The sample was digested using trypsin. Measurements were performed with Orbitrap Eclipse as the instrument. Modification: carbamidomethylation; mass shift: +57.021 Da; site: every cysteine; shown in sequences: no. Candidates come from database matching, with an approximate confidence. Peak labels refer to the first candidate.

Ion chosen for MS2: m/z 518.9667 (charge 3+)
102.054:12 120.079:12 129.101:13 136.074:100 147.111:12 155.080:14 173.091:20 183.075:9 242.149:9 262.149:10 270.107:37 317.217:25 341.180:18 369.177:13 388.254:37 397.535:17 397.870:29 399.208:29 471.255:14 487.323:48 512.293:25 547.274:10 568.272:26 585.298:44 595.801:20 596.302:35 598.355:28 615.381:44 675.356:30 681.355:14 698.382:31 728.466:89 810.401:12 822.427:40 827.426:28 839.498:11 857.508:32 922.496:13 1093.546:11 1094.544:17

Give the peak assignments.
mz,ion
147.111,y1 +K
317.217,y3 +GL
388.254,y4 +A
487.323,y5 +V
615.381,y6 +Q
728.466,y7 +L
857.508,y8 +E
471.255,b4
585.298,b5 +N
698.382,b6 +L
827.426,b7 +E
129.101,y1-H2O
598.355,y6-NH3
839.498,y8-H2O
568.272,b5-NH3
681.355,b6-NH3
341.180,b6-NH3++
810.401,b7-NH3
922.496,b8-H2O
242.149,internal LQ
102.054,immonium E

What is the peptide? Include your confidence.
NKVENLELQVAGLK (99%)

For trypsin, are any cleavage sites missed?
1, on the C-terminal side of K2.

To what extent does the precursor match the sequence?
A theoretical m/z of 518.9665 puts the error at +0.4 ppm.

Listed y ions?
y1, y3, y4, y5, y6, y7 and y8.